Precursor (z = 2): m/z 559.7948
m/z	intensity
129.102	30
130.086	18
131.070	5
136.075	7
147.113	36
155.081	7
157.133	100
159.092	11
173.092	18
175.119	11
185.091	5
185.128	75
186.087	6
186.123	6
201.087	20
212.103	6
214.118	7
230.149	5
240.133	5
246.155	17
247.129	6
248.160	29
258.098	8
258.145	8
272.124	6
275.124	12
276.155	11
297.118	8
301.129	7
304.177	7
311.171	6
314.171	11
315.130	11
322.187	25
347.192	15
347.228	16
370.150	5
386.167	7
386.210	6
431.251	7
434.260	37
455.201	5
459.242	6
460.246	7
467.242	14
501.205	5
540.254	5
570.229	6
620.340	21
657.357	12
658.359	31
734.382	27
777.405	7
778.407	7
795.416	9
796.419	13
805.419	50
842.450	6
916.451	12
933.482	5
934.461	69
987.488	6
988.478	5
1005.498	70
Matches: {"IAEANWSVTK": 0.99}
PTMs: none | Molecular formula: C50H79N13O16 | Matched intensity: 69% | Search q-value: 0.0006 | Stretches of unproven order: none
Fragment matches: 129.102: y1-H2O; 130.086: y1-NH3; 147.113: y1; 157.133: a2; 159.092: imm. W; 173.092: int. AE-CO; 185.128: b2; 186.087: int. AN; 201.087: int. AE; 230.149: y2-H2O; 248.160: y2; 272.124: int. AEA; 297.118: int. EAN-H2O; 301.129: int. NW; 314.171: b3; 315.130: int. EAN; 347.228: y3; 386.167: int. AEAN; 434.260: y4; 501.205: int. EANW; 620.340: y5; 734.382: y6; 805.419: y7; 916.451: y8-H2O; 934.461: y8; 987.488: y9-H2O; 988.478: y9-NH3; 1005.498: y9

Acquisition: The sample was obtained from Marchantia polymorpha. Proteolysis was carried out with trypsin. Which instrument and fragmentation? Orbitrap Exploris 480 and HCD.